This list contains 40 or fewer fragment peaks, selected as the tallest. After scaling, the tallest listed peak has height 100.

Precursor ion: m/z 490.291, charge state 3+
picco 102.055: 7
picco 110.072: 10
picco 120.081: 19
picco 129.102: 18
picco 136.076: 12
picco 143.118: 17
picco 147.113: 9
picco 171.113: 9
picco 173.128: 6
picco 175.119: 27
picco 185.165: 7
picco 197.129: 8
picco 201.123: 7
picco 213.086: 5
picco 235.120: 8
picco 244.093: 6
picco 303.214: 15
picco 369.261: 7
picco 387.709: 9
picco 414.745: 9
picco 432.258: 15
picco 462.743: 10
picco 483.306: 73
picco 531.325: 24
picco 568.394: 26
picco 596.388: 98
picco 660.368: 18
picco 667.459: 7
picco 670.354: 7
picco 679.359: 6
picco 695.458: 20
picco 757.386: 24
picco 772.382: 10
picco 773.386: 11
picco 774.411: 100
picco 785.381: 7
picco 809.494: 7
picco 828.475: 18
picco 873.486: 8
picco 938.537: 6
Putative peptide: RVINLVNEVEKR (prob. 99%)
Monoisotopic mass: 1467.8522 Da
Bonds covered: 9 of 11
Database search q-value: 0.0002
Taxon: Vibrio cholerae
Neutral mass: 1467.851 Da
Residues the ladder does not order: R1-I3
Matched peaks: 102.055 is Imm-E | 120.081 is b2-NH3^2 | 175.119 is y1 | 244.093 is internal-NE | 303.214 is y2 | 369.261 is b3 | 387.709 is y6^2 | 432.258 is y3 | 483.306 is b4 | 531.325 is y4 | 568.394 is a5 | 596.388 is b5 | 660.368 is y5 | 667.459 is a6 | 695.458 is b6 | 757.386 is y6-NH3 | 774.411 is y6 | 809.494 is b7 | 873.486 is y7 | 938.537 is b8

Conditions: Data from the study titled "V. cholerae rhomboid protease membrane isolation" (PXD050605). The origin of the sample is Vibrio cholerae O1 biovar El Tor str. N16961. The sample was digested using trypsin. Mass spectrometer used: Orbitrap Fusion Lumos.